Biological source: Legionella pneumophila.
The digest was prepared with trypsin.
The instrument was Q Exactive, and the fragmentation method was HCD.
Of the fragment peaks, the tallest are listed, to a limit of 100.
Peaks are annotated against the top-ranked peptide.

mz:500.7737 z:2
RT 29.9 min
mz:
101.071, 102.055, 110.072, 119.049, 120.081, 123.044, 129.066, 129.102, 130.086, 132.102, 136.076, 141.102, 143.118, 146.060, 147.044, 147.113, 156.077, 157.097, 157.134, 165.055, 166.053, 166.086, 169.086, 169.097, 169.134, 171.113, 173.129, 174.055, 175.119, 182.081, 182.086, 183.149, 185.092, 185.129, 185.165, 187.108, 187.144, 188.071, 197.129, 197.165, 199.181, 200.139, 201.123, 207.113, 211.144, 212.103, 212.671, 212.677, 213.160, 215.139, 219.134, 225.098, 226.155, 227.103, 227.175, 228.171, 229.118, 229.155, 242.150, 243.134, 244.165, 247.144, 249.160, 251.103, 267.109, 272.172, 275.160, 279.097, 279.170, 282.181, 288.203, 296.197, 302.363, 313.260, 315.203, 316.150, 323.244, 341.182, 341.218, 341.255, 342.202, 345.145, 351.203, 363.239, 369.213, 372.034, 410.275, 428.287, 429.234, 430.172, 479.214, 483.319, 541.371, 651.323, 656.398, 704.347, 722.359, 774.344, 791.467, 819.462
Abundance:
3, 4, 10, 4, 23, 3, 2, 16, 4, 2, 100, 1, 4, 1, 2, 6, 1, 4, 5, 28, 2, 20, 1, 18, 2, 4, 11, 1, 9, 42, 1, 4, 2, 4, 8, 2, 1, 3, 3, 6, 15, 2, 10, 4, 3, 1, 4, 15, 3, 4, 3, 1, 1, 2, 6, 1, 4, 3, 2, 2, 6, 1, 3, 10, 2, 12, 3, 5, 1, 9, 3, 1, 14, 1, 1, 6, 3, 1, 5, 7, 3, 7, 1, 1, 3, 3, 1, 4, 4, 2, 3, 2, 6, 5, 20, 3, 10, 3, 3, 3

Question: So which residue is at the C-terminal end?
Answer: Tyrosine (Y)

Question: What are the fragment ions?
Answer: 136.076 imm(Y); 182.081 y1; 211.144 b2-NH3; 228.171 b2; 313.260 a3; 316.150 internal SID; 323.244 b3-H2O; 341.255 b3; 345.145 y2; 410.275 b4-H2O; 428.287 b4; 429.234 internal ISID; 479.214 internal SIDY; 541.371 b5; 656.398 b6; 791.467 a7; 819.462 b7

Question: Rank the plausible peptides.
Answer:
  KVISIDYY - 0.99

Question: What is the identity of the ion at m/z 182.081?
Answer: m/z 182.081 is due to y1, that is, the last residue (Y), charge 1+.

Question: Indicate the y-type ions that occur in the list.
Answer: y1 and y2.

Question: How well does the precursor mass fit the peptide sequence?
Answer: The mass error is +5.1 ppm, as the calculated m/z is 500.7711.